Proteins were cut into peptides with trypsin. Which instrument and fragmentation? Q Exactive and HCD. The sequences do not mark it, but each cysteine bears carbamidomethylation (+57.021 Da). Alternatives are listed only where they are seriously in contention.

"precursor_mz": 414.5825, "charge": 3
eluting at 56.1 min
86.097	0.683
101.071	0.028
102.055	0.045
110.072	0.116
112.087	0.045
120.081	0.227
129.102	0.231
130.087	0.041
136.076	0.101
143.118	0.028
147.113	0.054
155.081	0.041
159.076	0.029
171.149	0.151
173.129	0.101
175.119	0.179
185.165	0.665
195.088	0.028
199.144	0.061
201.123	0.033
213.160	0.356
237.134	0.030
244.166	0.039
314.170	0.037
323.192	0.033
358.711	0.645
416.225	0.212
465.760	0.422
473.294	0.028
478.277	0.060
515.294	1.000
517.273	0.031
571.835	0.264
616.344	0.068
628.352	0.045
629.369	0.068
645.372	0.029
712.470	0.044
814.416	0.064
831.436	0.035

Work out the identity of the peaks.
y1 +R at 175.12; y6 at 645.37; y6++ at 323.19; y7++ +A at 358.71; y8 +D at 831.44; y8++ at 416.23; y9++ +V at 465.76; y10++ +V at 515.29; y11++ +L at 571.84; b2 +VL at 213.16; y6-NH3 at 628.35; y8-NH3 at 814.42; a2 at 185.17; int VV-CO at 171.15; int SL-CO at 173.13; int VV at 199.14; int SL at 201.12; int VVD at 314.17; imm(L/I) at 86.10; imm(R-NH3) at 112.09

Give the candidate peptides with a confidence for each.
1. VLVVDAGGSLRR, 99%

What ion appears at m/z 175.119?
m/z 175.119 is y1: the last residue (R), charge 1+.

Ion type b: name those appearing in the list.
b2.

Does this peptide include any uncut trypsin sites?
Cleavage did not occur after R11; the total is 1.